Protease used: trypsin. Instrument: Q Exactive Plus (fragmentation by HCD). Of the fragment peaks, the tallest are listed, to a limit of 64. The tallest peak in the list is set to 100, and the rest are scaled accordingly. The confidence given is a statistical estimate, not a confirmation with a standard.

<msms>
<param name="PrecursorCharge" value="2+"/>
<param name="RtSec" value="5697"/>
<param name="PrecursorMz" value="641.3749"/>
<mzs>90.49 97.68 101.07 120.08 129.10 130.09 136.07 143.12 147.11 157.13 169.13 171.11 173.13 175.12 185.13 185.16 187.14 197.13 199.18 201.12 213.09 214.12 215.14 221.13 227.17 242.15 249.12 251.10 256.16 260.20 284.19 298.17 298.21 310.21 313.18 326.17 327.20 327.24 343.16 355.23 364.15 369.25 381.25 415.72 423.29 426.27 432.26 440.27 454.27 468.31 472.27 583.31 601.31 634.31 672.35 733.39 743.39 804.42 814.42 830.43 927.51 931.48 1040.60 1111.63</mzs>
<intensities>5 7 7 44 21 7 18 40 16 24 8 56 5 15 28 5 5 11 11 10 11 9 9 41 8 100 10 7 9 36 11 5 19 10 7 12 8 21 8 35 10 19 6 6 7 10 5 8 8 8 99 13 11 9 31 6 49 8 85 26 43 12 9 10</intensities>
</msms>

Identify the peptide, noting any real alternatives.
AVALLAAAEPDLK - firm, 99%

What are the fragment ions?
129.10 y1-H2O, 130.09 y1-NH3, 143.12 a2, 147.11 y1, 157.13 internal AL-CO, 171.11 b2, 185.13 internal AL, 199.18 internal LL-CO, 213.09 internal PD, 214.12 internal AAA, 227.17 internal LL, 242.15 b3, 256.16 internal LAA, 260.20 y2, 284.19 internal VAL, 298.21 internal ALL, 326.17 internal PDL, 327.20 internal LAAA, 327.24 a4, 343.16 internal AAAE, 355.23 b4, 369.25 internal ALLA, 454.27 y4-H2O, 468.31 b5, 472.27 y4, 583.31 y5-H2O, 601.31 y5, 672.35 y6, 743.39 y7, 814.42 y8, 927.51 y9, 1040.60 y10, 1111.63 y11

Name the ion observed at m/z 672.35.
At m/z 672.35: y6, corresponding to the last 6 residues (AEPDLK), charge 1+.